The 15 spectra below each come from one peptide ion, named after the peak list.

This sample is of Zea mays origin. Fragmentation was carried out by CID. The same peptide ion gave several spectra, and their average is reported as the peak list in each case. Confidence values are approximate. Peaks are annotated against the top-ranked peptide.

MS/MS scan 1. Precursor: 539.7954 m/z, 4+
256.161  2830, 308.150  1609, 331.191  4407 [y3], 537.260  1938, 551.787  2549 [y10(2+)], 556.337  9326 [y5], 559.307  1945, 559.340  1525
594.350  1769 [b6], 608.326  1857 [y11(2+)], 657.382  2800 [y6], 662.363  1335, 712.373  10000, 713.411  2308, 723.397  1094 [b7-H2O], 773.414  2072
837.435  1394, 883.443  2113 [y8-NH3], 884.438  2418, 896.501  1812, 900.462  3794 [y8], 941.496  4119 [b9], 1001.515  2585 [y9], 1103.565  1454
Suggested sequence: PGKPLTFAEITTQDTPKPSK
Probability correct: 0.90
Bonds covered: 8 of 19

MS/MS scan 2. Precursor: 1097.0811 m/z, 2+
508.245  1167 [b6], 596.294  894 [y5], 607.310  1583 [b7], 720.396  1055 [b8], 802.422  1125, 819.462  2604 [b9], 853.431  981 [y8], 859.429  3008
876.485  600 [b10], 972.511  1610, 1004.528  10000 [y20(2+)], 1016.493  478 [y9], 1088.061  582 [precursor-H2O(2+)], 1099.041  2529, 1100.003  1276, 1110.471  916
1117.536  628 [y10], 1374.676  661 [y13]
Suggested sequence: NAPPGAVLVGSITYGTVSTFNK
Probability correct: 0.90
Bonds covered: 10 of 21

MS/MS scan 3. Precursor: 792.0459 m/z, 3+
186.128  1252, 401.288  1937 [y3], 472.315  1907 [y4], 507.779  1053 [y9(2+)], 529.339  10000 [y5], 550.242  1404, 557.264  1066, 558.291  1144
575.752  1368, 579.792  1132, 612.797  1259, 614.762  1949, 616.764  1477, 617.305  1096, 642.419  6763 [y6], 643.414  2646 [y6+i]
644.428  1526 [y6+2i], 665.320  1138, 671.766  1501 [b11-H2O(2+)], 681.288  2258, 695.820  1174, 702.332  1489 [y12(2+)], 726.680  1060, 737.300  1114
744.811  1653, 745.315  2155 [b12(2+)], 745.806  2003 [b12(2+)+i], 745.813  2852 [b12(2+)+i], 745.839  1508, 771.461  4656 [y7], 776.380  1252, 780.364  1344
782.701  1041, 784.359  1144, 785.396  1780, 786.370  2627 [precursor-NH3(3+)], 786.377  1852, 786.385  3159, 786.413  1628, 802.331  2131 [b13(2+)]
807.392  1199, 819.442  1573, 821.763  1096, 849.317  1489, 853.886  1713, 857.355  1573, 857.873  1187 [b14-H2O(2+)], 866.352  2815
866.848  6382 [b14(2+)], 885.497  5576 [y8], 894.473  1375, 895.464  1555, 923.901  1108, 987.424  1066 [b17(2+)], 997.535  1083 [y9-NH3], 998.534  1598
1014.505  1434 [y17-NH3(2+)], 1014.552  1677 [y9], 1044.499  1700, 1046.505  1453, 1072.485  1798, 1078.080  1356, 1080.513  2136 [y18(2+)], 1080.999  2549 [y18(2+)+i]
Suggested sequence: N[Deamidated]VDLDHLYEMEENEIGALIR
Probability correct: 0.85
Other contenders: NVDLDHLYEMEEN[Deamidated]EIGALIR, probability 0.05
The doubt is over which residue is modified.
Bonds covered: 9 of 19

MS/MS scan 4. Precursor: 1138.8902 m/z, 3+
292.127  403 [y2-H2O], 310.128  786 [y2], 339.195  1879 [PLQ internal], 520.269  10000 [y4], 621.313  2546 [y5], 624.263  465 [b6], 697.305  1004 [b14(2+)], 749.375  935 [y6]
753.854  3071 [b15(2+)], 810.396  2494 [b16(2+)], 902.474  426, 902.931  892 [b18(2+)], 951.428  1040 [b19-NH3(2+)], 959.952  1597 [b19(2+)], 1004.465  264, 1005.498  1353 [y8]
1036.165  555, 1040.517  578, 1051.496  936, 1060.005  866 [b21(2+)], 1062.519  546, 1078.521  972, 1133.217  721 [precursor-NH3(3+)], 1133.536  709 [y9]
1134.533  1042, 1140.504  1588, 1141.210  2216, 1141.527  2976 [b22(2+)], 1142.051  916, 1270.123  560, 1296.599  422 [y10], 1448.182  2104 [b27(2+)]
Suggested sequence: NESGHVPSAATLNDILGQNSLYQQQQTPLQY
Probability correct: 0.90
Bonds covered: 13 of 30

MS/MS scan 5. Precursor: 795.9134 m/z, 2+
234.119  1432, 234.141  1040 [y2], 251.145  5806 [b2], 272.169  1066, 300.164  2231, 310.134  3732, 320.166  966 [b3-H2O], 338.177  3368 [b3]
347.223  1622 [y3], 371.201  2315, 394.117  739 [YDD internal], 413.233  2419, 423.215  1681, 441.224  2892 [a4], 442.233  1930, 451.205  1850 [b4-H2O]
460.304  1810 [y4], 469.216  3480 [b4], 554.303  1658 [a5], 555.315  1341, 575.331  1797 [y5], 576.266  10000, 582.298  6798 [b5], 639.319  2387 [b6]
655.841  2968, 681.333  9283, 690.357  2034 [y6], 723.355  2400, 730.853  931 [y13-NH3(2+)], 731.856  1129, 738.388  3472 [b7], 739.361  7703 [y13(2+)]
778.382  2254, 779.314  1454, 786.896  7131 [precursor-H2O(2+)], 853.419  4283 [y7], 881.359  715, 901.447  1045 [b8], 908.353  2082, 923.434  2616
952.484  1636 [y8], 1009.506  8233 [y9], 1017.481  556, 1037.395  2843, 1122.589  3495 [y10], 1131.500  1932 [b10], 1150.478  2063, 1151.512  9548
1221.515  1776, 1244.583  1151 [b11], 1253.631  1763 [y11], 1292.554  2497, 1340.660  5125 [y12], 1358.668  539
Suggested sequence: LHSMLGVYDDILSK
Probability correct: 0.99
Bonds covered: 12 of 13

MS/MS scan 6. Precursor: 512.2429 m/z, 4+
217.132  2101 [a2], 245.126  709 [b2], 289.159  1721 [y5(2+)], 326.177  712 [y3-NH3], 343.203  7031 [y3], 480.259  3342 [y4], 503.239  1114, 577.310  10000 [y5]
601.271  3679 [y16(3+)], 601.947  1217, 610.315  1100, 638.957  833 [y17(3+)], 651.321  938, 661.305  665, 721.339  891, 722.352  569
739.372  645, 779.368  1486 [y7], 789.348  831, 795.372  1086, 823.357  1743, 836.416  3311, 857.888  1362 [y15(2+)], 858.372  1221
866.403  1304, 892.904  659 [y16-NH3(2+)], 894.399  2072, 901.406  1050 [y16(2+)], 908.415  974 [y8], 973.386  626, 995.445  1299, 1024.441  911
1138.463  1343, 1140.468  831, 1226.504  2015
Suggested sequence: MLSFDRPGYAESDPHPAR
Probability correct: 0.90
Bonds covered: 8 of 17

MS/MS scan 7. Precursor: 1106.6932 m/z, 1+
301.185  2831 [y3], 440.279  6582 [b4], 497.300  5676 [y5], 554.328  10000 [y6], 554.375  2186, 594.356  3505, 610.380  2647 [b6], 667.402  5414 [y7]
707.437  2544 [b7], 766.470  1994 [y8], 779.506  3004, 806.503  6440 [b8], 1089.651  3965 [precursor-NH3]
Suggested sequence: NILVIGPVPGK
Probability correct: 0.99
Bonds covered: 6 of 10

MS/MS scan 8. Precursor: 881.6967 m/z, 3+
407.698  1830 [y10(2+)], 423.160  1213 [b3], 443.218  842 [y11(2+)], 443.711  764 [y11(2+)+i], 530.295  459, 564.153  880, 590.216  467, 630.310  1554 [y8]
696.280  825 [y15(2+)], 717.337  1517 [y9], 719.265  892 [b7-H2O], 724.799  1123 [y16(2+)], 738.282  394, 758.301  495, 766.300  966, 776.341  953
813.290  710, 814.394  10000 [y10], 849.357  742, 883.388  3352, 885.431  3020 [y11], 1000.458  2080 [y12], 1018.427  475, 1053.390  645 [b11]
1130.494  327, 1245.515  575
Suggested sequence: MYQGEGAGMGAAAGM[Oxidation]DEDAPSGGSGAGPK
Probability correct: 0.85
Other contenders: something unlisted, probability 0.15
Bonds covered: 9 of 28

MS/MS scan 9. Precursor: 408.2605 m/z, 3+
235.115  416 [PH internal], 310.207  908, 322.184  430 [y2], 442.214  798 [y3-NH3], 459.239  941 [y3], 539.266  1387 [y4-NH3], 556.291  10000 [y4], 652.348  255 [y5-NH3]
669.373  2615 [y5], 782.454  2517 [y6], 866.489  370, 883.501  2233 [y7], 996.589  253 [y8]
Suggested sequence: LLLTLIPHFR
Probability correct: 0.99
Bonds covered: 7 of 9

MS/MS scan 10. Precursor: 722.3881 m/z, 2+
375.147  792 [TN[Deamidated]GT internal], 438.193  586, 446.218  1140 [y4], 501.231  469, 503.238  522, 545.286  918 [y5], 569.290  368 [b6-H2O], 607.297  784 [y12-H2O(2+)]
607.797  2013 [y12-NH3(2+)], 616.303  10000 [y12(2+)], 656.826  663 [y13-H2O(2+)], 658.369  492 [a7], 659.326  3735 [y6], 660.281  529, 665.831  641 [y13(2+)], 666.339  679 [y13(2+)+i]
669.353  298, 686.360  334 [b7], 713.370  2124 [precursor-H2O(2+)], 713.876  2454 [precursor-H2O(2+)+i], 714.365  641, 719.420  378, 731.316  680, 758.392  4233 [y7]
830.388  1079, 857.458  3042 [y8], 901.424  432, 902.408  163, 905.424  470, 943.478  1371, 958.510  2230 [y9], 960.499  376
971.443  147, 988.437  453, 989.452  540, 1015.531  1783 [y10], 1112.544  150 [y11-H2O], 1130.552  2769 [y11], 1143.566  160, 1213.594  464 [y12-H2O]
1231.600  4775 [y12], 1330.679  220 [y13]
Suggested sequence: LVTN[Deamidated]GTVVNVDSPK
Probability correct: 0.99
Bonds covered: 10 of 13

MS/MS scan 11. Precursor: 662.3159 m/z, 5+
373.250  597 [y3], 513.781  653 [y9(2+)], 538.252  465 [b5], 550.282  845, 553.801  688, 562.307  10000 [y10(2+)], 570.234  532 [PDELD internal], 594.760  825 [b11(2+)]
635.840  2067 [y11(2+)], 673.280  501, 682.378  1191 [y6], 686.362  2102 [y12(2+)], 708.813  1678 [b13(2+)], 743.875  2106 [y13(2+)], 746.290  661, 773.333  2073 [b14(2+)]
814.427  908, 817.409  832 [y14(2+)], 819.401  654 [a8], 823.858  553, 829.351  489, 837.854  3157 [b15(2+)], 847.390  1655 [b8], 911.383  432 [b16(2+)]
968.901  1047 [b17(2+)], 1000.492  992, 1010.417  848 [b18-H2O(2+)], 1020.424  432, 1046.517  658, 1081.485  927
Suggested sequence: LSHAETAHPDELDEEFDTFPTSRPPDVVR
Probability correct: 0.90
Bonds covered: 13 of 28

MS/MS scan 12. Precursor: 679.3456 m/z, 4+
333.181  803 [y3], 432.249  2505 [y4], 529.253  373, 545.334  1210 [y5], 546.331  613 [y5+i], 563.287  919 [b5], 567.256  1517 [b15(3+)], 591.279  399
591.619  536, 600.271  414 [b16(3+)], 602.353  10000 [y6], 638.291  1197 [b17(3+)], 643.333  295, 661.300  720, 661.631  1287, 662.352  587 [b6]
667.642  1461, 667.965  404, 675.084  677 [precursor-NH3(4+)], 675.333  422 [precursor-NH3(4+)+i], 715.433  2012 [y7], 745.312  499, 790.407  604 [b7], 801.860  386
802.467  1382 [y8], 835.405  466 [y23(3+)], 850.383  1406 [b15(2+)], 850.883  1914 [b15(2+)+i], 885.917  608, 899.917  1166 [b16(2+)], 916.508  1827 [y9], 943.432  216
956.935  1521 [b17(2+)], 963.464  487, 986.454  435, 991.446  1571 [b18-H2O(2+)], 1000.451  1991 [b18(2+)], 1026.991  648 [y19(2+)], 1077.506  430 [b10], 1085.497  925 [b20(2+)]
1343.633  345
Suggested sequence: PITNHVQSAEQHNQDVNSLGLVSAR
Probability correct: 0.99
Bonds covered: 13 of 24

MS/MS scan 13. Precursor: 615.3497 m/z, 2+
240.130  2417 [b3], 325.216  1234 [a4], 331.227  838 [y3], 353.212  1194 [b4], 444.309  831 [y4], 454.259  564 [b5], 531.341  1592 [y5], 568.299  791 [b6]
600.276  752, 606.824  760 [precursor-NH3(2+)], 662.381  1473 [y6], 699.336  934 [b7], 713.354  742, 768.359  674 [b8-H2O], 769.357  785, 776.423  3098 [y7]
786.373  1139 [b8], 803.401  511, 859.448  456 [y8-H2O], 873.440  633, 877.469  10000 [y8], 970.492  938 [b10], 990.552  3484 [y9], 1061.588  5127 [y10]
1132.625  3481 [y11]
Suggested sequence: PAAITNMSLALK
Probability correct: 0.99
Bonds covered: 10 of 11

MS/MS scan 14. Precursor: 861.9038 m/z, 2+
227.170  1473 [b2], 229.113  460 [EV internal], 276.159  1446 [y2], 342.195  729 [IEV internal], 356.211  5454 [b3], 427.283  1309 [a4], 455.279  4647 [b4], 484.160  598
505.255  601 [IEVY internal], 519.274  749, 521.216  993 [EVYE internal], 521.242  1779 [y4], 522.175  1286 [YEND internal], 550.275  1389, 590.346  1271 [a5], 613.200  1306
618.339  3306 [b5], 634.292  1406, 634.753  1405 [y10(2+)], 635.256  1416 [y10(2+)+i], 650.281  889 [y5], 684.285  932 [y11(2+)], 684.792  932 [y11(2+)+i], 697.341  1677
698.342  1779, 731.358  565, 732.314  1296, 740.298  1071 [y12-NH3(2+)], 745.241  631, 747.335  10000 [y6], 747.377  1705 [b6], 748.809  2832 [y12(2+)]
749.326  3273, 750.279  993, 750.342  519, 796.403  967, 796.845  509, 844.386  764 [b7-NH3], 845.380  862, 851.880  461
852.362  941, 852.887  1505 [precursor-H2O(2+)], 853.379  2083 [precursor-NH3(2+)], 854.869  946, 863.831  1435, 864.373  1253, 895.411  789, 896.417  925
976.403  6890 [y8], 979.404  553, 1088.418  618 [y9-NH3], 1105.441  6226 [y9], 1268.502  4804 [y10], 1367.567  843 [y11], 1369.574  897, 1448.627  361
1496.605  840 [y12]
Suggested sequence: LIEVYENDPENMTR
Probability correct: 0.99
Bonds covered: 9 of 13

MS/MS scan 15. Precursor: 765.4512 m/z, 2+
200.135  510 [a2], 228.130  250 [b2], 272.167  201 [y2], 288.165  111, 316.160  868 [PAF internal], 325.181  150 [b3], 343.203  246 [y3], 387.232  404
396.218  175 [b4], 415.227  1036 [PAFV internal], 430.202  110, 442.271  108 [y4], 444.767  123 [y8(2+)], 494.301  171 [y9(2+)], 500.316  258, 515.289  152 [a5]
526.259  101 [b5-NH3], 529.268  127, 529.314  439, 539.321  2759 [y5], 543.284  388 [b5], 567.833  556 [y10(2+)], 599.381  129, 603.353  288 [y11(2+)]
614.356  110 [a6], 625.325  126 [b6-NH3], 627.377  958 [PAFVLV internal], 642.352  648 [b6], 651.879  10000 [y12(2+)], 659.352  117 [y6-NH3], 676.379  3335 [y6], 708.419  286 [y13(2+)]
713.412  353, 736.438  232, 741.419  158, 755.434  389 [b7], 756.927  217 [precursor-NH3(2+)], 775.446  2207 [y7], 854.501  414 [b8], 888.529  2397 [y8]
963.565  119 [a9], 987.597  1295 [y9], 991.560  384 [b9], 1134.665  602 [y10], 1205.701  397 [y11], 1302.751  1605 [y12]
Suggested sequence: NIPAFVLVHPVAPR
Probability correct: 0.99
Bonds covered: 12 of 13